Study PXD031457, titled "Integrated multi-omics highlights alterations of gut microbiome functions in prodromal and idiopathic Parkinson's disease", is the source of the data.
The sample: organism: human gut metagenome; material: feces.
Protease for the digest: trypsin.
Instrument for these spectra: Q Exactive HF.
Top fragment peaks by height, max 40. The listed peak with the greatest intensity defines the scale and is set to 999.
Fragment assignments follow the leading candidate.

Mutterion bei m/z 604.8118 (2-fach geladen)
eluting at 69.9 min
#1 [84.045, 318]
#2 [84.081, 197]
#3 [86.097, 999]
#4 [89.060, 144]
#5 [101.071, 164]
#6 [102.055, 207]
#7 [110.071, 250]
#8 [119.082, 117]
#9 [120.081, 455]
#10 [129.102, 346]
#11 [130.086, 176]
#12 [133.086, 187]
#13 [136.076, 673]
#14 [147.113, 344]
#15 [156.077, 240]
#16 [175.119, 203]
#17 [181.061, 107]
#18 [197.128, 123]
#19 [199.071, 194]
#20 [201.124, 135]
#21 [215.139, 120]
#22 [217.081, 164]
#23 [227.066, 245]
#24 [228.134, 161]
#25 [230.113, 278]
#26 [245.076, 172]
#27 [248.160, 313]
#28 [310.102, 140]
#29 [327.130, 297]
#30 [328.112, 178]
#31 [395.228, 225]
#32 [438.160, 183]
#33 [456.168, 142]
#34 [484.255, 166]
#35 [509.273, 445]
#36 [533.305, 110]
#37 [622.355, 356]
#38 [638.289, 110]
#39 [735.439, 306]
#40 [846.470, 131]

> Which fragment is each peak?
84.045 = immonium E-H2O, 84.081 = immonium K-NH3, 86.097 = immonium L/I, 101.071 = immonium Q, 102.055 = a1, 120.081 = immonium F, 129.102 = y1-H2O, 130.086 = y1-NH3, 147.113 = y1, 217.081 = a2, 227.066 = b2-H2O, 228.134 = int(IN), 230.113 = int(TQ), 245.076 = b2, 248.160 = y2, 328.112 = b3-H2O, 395.228 = y3, 456.168 = b4-H2O, 509.273 = y4, 622.355 = y5, 735.439 = y6, 846.470 = y7-NH3

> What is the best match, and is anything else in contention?
1. EDTQLINFTK | high

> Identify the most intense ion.
The signal at m/z 86.097 corresponds to immonium L/I, namely the immonium ion of leucine or isoleucine.

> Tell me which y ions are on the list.
y1, y2, y3, y4, y5 and y6.